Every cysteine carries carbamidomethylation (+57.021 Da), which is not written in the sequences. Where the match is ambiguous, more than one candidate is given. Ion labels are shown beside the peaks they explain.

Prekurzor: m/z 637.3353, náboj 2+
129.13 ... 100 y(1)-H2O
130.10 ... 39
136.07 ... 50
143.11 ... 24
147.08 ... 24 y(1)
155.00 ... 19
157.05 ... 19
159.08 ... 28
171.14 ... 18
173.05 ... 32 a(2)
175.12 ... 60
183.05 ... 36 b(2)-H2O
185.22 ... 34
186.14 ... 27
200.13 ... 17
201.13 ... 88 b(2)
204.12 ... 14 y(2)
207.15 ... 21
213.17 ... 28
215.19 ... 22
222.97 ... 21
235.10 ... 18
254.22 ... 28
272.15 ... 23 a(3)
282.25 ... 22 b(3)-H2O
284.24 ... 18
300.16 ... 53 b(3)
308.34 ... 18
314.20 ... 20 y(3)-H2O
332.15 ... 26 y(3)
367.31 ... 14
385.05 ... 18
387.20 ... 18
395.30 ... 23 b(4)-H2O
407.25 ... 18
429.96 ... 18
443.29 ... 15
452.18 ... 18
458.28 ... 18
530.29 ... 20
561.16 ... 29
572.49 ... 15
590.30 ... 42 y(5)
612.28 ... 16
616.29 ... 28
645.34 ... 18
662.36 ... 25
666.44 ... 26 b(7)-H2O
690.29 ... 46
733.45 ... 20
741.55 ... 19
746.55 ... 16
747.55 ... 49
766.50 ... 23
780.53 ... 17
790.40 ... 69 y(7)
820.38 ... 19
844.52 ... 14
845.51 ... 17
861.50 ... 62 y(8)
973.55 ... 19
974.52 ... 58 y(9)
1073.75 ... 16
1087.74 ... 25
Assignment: EAVLASIEEQGK [0.99]
Modified residues: none | Calculated monoisotopic mass: 1272.6561 Da | Precursor mass error: -0.1 ppm | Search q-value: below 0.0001 | Observed mass: 1272.656 Da

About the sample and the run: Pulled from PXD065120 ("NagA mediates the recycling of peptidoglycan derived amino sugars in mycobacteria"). Species sampled: Mycolicibacterium smegmatis. The proteins had been digested by trypsin. Spectrometer: Orbitrap Fusion. MS2 resolution: low (0.5 m/z tolerance).